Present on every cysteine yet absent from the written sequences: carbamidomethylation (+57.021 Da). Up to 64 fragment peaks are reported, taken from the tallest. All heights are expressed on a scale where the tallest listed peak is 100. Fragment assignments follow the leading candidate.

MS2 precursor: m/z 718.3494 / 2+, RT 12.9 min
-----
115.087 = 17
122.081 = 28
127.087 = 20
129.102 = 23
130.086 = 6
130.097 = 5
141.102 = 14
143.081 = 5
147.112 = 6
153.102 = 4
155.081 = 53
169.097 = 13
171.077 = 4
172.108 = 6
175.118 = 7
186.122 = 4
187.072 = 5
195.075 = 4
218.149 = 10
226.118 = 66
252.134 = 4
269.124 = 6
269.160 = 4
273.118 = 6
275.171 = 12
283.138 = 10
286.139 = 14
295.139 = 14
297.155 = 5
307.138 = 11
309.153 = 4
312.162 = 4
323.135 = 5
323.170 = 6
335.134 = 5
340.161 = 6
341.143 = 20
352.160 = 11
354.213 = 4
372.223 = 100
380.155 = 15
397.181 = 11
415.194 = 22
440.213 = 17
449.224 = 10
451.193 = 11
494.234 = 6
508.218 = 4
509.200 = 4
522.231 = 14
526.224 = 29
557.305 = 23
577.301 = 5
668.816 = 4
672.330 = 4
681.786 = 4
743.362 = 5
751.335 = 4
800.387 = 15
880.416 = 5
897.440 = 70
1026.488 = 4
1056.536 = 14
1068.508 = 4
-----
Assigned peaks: y1 = 147.112, y2 = 218.149, y3 = 275.171, y4 = 372.223, y6 = 557.305, y7 = 672.330, y8 = 743.362, y9 = 800.387, y10 = 897.440, y10++ = 449.224, y12 = 1068.508, b2 = 143.081, b4 = 297.155, y1-H2O = 129.102, y1-NH3 = 130.086, y4-H2O = 354.213, y10-NH3 = 880.416, b7-NH3 = 522.231, a2 = 115.087, a3 = 172.108, a4 = 269.160, int AGP = 226.118, int GNP = 269.124, int GQP = 283.138, int PAGN = 340.161, int PGAD = 341.143, int PAGNPG = 494.234, int PGADGQ = 526.224
What it could be:
1) AAGPAGNPGADGQPGAK (confidence 0.99)
Modifications: none
Elemental formula: C59H94N20O22
Calculated monoisotopic mass: 1434.6852 Da
Precursor mass error: -0.6 ppm
Matched intensity: 58%
Species: Homo sapiens
Peptide ends: one end was not made by the enzyme
Residues whose order the peaks leave open: G3-P4, G6-N7, G12-Q13

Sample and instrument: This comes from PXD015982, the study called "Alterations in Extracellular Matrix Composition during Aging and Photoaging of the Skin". The origin of the sample is Homo sapiens. Cleaved with trypsin. Spectrometer: LTQ Orbitrap Velos.